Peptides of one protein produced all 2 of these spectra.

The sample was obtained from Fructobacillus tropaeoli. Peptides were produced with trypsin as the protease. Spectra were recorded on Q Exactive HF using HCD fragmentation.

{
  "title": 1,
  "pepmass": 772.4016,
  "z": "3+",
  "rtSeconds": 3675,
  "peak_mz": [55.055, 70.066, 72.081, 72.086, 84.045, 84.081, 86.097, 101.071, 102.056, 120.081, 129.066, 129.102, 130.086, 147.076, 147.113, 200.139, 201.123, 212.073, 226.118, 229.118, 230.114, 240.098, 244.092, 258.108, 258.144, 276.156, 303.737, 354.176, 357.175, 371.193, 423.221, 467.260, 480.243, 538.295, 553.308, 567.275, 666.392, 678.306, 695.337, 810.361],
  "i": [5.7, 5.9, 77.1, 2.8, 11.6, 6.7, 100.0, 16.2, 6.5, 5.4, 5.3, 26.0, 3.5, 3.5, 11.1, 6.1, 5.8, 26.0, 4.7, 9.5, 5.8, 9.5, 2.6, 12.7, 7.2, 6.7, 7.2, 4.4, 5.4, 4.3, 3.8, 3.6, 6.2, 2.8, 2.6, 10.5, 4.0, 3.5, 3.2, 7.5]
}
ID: KAPQQIAADLVEQIDQSGFEK (very strong, 99%)
Explained peaks: {"immonium P": 70.066, "immonium V": 72.081, "immonium E-H2O": 84.045, "immonium K-NH3": 84.081, "immonium L/I": 86.097, "immonium Q": 101.071, "immonium E": 102.056, "immonium F": 120.081, "y1-H2O": 129.102, "y1-NH3": 130.086, "y1": 147.113, "b2": 200.139, "DL-CO internal": 201.123, "PQ internal": 226.118, "DL internal": 229.118, "EQ-CO internal": 230.114, "EQ-H2O internal": 240.098, "DQ internal": 244.092, "EQ internal": 258.108, "y2-H2O": 258.144, "y2": 276.156, "PQQ internal": 354.176, "VEQ internal": 357.175, "EQI internal": 371.193, "y3": 423.221, "PQQI internal": 467.260, "y4": 480.243, "PQQIA internal": 538.295, "b5": 553.308, "y5": 567.275, "b6": 666.392, "y6-NH3": 678.306, "y6": 695.337, "y7": 810.361}

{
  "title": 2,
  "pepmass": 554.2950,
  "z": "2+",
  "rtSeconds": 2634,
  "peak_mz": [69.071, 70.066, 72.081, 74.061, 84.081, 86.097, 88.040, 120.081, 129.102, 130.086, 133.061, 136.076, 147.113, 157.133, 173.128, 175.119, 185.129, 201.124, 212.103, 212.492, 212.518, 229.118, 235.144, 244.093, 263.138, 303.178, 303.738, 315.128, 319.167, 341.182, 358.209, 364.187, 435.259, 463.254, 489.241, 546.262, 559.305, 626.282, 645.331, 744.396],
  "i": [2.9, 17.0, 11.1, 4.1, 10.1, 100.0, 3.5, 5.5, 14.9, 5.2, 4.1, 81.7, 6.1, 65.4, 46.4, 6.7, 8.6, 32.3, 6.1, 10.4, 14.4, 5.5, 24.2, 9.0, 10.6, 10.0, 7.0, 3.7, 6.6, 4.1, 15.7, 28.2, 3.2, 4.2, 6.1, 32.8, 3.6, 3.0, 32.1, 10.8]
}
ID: SLYVVGGEQR (very strong, 99%)
Explained peaks: {"immonium V": 72.081, "immonium L/I": 86.097, "immonium Y": 136.076, "a2": 173.128, "y1": 175.119, "b2": 201.124, "YV-CO internal": 235.144, "GGE internal": 244.093, "YV internal": 263.138, "y2": 303.178, "GEQ internal": 315.128, "b3": 364.187, "a4": 435.259, "b4": 463.254, "y4": 489.241, "y5": 546.262, "y6": 645.331, "y7": 744.396}

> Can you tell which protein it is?
Arginine--tRNA ligase (argS, A0ABM9MSD0).

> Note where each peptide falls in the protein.
KAPQQIAADLVEQIDQSGFEK (51-71), SLYVVGGEQR (328-337).

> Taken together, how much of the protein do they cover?
They account for 31 of the protein's 563 residues (6%).